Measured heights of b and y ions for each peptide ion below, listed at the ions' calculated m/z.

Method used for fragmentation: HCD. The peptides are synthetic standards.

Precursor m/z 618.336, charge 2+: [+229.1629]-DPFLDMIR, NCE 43
175.119 / 76 = y1
288.203 / 8 = y2
345.197 / 100 = b1
419.243 / 73 = y3
442.250 / 9 = b2
534.270 / 5 = y4
589.318 / 24 = b3
647.354 / 4 = y5
702.402 / 6 = b4
794.423 / 3 = y6
817.429 / 49 = b5
891.476 / 66 = y7
948.470 / 6 = b6

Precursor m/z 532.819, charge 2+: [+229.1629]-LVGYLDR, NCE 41
175.119 / 100 = y1
290.146 / 5 = y2
343.254 / 37 = b1
403.230 / 4 = y3
442.323 / 17 = b2
499.344 / 46 = b3
566.293 / 2 = y4
623.315 / 12 = y5
662.407 / 35 = b4
722.383 / 17 = y6
775.492 / 5 = b5
890.518 / 14 = b6

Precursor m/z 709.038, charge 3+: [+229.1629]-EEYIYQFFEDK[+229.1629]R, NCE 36
175.119 / 14 = y1
266.692 / 100 = y2++
324.206 / 11 = y3++
359.213 / 12 = b1
388.727 / 2 = y4++
462.261 / 2 = y5++
488.255 / 21 = b2
532.377 / 23 = y2
535.795 / 6 = y6++
599.825 / 2 = y7++
647.404 / 5 = y3
651.319 / 42 = b3
681.356 / 9 = y8++
737.898 / 6 = y9++
764.403 / 53 = b4
776.446 / 5 = y4
819.430 / 11 = y10++
883.951 / 11 = y11++
923.515 / 9 = y5
927.466 / 26 = b5
975.998 / 18 = b11++
1055.525 / 23 = b6
1070.583 / 13 = y6
1198.642 / 6 = y7
1202.593 / 8 = b7
1349.661 / 3 = b8
1361.705 / 11 = y8
1474.789 / 3 = y9
1478.704 / 3 = b9
1593.731 / 15 = b10

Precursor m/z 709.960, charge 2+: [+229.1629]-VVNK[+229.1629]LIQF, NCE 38
294.145 / 7 = y2
329.239 / 45 = b1
428.307 / 19 = b2
450.308 / 43 = b4++
506.850 / 100 = b5++
542.350 / 12 = b3
563.392 / 86 = b6++
627.421 / 47 = b7++
877.571 / 5 = y5
899.608 / 4 = b4
991.614 / 11 = y6
1012.692 / 8 = b5
1090.682 / 15 = y7
1125.776 / 5 = b6

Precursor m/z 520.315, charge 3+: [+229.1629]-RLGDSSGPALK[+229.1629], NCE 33
193.639 / 3 = b1++
250.181 / 1 = b2++
278.692 / 1 = b3++
329.228 / 32 = y4++
336.206 / 100 = b4++
357.739 / 3 = y5++
376.276 / 68 = y1
379.722 / 9 = b5++
386.271 / 1 = b1
423.238 / 12 = b6++
451.748 / 24 = b7++
489.360 / 51 = y2
500.275 / 19 = b8++
535.793 / 27 = b9++
560.397 / 34 = y3
592.335 / 10 = b10++
657.450 / 20 = y4
671.404 / 6 = b4
714.471 / 11 = y5
801.503 / 4 = y6
845.468 / 3 = b6
888.535 / 20 = y7
902.489 / 11 = b7
1070.579 / 2 = b9

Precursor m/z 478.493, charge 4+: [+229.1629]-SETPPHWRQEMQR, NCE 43
175.119 / 68 = y1
303.178 / 5 = y2
317.202 / 29 = b1
390.858 / 3 = y8+++
424.214 / 4 = y6++
434.218 / 11 = y3
446.245 / 100 = b2
517.253 / 26 = y7++
547.292 / 68 = b3
563.261 / 6 = y4
585.783 / 25 = y8++
634.309 / 40 = y9++
682.836 / 6 = y10++
691.319 / 10 = y5

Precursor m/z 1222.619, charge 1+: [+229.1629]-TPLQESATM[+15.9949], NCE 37
166.053 / 5 = y1
267.101 / 6 = y2
331.218 / 100 = b1
338.138 / 2 = y3
428.271 / 3 = b2
541.355 / 43 = b3
669.413 / 55 = b4
798.456 / 43 = b5
885.488 / 33 = b6
956.525 / 18 = b7
1057.573 / 7 = b8

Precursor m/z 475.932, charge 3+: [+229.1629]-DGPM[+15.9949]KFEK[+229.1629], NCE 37
326.697 / 3 = y3++
345.197 / 19 = b1
376.276 / 68 = y1
390.744 / 6 = y4++
402.219 / 79 = b2
461.239 / 6 = b6++
499.271 / 12 = b3
505.318 / 100 = y2
541.299 / 2 = y7++
646.307 / 27 = b4
652.387 / 89 = y3
774.402 / 3 = b5
780.482 / 12 = y4

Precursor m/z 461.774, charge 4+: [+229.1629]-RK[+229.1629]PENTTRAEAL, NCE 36
132.102 / 67 = y1
193.639 / 10 = b1++
203.139 / 22 = y2
248.515 / 6 = b2+++
280.866 / 3 = b3+++
323.880 / 44 = b4+++
361.894 / 19 = b5+++
372.268 / 8 = b2++
395.577 / 6 = b6+++
429.259 / 36 = b7+++
481.293 / 13 = b8+++
485.316 / 10 = b4++
504.972 / 11 = b9+++
547.986 / 100 = b10+++
559.320 / 8 = y5
571.665 / 27 = b11+++
643.385 / 3 = b7++
660.367 / 10 = y6
761.415 / 13 = y7
875.458 / 21 = y8
1101.553 / 10 = y10

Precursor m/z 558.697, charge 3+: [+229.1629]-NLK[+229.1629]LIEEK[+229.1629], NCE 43
344.213 / 100 = b1
376.276 / 75 = y1
407.781 / 97 = b3++
457.297 / 44 = b2
464.323 / 78 = b4++
505.318 / 58 = y2
520.865 / 32 = b5++
585.387 / 36 = b6++
609.397 / 21 = y6++
634.361 / 75 = y3
649.908 / 16 = b7++
665.939 / 16 = y7++
747.445 / 49 = y4
814.555 / 14 = b3
860.529 / 38 = y5
927.639 / 8 = b4
1040.723 / 3 = b5